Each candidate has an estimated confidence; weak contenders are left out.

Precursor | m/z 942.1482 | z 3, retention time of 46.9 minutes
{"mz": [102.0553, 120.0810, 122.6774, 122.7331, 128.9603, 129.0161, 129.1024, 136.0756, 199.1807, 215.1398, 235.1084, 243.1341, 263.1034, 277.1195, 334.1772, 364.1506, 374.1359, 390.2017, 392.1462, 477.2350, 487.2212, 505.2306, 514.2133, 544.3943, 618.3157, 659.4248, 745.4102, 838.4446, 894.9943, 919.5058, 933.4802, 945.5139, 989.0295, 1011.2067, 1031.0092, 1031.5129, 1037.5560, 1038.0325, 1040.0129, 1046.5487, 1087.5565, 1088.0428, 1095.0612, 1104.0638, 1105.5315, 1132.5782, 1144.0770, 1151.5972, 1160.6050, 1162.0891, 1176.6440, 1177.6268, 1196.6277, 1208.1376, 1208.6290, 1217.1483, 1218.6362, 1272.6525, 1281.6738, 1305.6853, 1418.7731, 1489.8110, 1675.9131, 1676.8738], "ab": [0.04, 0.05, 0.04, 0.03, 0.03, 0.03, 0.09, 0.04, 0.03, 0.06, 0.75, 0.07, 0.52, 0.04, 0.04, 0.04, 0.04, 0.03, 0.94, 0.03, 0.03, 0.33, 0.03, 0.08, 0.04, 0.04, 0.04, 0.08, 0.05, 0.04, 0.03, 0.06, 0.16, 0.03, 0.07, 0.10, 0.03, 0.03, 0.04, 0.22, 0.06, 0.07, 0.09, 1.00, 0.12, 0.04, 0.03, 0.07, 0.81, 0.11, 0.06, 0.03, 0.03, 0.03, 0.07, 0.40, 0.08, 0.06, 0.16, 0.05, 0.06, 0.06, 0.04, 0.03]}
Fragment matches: imm. E 102.0553, imm. F 120.0810, y_1-H2O 129.1024, internal-TL 215.1398, a_2 235.1084, internal-EL 243.1341, b_2 263.1034, internal-FE 277.1195, a_3 364.1506, b_3-H2O 374.1359, internal-FEL 390.2017, b_3 392.1462, a_4 477.2350, b_4-H2O 487.2212, b_4 505.2306, y_4 544.3943, b_5 618.3157, y_5 659.4248, y_12++ 745.4102, y_13++ 838.4446, y_14++ 894.9943, y_7 919.5058, y_15++ 945.5139, y_16++ 989.0295, y_8-NH3 1031.5129, y_17-NH3++ 1038.0325, y_17++ 1046.5487, y_18-H2O++ 1095.0612, y_18++ 1104.0638, y_19-H2O++ 1151.5972, y_19++ 1160.6050, y_9 1176.6440, y_20-H2O++ 1208.1376, y_20-NH3++ 1208.6290, y_20++ 1217.1483, y_21-H2O++ 1272.6525, y_21++ 1281.6738, y_10 1305.6853, y_11 1418.7731, y_12 1489.8110
Likeliest peptide: DFELIDDSTLWALEKEMEDRLKK - confident
PTMs: none | Calculated monoisotopic mass: 2823.4001 Da | Precursor mass error: +8.0 ppm | Bonds covered: 16 of 22 | From protein: A-type ATP synthase subunit E (atpE, Q6LYF0) | Taxon: Methanococcus maripaludis | Measured neutral mass: 2823.423 Da

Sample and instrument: The study's record names Nitratidesulfovibrio vulgaris str. Hildenborough and Methanococcus maripaludis S2. Conditions of this sample: treatment: monoculture; material: whole cells; medium: CCMA medium, anaerobic, 37 °C; time: stationary phase. Protein cleavage by trypsin. Acquired on Orbitrap Exploris 480 with HCD.